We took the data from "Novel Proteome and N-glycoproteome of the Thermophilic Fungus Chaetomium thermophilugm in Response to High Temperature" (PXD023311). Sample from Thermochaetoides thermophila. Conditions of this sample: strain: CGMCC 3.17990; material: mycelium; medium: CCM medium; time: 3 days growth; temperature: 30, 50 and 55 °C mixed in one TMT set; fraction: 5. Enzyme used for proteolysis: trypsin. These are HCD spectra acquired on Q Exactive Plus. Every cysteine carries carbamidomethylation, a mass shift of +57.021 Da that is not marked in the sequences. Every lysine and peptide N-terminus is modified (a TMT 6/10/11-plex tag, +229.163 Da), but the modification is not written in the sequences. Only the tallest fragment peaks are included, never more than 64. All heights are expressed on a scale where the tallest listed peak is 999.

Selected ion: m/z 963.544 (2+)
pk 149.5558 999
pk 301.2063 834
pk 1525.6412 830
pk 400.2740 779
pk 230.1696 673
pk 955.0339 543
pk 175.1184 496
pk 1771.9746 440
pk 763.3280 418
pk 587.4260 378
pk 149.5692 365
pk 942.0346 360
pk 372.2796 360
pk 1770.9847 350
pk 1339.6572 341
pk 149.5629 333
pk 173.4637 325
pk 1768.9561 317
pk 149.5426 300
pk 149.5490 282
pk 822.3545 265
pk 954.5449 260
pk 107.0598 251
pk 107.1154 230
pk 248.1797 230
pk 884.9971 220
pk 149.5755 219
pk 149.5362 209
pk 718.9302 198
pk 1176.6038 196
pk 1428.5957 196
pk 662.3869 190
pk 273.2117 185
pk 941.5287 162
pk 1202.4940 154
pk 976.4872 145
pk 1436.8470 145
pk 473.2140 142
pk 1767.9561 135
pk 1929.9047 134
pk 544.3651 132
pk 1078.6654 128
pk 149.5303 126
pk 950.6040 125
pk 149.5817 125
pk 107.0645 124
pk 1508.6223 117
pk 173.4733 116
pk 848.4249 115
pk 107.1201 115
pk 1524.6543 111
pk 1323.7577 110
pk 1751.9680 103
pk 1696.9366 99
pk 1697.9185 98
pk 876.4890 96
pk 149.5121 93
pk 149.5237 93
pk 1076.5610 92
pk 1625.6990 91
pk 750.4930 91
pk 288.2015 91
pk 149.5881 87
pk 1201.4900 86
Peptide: KYTVQSTGIWER (confidence 99%)
Mods: only the fixed ones | Formula: C82[13C]8H142N20[15N]2O24 | Monoisotopic mass: 1925.0776 Da | Bonds covered: 7 of 11 | From protein: NADH-ubiquinone oxidoreductase-like protein (CTHT_0063510, G0SEF0) | Position in protein: 19-30 | Organism: Chaetomium thermophilum | Observed mass: 1925.073 Da | Order taken from the database: T3-V4, S6-G8, W10-E11
Ion assignments: y1 = 175.1184 | cleaved tag = 230.1696 | y3-NH3 = 473.2140 | b1 = 587.4260 | b8^2 = 662.3869 | b9^2 = 718.9302 | b2 = 750.4930 | y7 = 848.4249 | b11^2 = 876.4890 | b4 = 950.6040 | precursor-H2O^2 = 954.5449 | precursor-NH3^2 = 955.0339 | y8 = 976.4872 | b5 = 1078.6654 | y10 = 1176.6038 | b8 = 1323.7577 | y11 = 1339.6572 | b9 = 1436.8470 | b11 = 1751.9680